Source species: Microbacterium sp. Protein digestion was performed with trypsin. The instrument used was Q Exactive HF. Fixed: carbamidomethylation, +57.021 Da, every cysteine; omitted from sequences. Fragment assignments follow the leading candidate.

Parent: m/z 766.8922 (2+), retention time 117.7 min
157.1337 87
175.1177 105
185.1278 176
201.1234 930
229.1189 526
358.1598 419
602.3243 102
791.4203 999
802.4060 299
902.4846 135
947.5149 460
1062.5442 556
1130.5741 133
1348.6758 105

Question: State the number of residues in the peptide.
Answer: The peptide is 13 residues long.

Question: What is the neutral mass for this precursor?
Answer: Result 1531.770 Da; calc: (m/z − 1.00728) × 2.

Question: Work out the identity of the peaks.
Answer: y1 +R (175.1177), y6 (791.4203), y8 +GV (947.5149), y9 +D (1062.5442), b2 +DI (229.1189), b3 +E (358.1598), a2 (201.1234)

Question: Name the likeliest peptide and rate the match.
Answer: DIEIDGVPYLWGR - 99%